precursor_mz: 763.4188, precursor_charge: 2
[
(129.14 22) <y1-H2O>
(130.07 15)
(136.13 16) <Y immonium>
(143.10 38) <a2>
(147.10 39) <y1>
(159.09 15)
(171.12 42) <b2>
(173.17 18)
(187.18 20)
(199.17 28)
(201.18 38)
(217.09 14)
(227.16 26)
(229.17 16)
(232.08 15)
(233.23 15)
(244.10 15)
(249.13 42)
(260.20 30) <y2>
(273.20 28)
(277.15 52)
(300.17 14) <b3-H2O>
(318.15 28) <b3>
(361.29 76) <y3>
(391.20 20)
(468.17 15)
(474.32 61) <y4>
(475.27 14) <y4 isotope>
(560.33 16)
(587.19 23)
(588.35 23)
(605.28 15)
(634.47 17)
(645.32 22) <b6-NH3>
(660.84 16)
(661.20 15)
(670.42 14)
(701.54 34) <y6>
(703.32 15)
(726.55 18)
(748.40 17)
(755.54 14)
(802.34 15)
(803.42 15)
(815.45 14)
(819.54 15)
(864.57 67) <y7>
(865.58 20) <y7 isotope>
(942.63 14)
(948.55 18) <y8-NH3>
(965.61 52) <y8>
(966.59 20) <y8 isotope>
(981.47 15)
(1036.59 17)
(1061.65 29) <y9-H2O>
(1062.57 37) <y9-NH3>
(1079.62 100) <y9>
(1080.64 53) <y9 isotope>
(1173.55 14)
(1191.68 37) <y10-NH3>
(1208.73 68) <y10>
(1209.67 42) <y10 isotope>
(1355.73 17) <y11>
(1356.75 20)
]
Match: GLFENTYNILTIK
Confidence in the match: 0.99
Other contenders: -
Modifications: none; Calculated mass: 1524.8188 Da; Precursor mass error: +2.8 ppm; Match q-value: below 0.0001; From protein: Metallophosphoesterase (Nmar_1378, A9A2N5); Protein positions: 205-217; Taxon: Nitrosopumilus maritimus; Residues whose order the peaks leave open: G1-L2, N8-I9

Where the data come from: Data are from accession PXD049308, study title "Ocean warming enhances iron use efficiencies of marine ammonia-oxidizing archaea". Sample from Nitrosopumilus maritimus SCM1. Sample conditions: strain: SCM1; material: whole cells; medium: trace metal clean medium with 1 mM ammonia. Enzyme used for proteolysis: trypsin. For these measurements the instrument was Orbitrap Fusion. The fragment scans are low resolution (about ±0.5 m/z).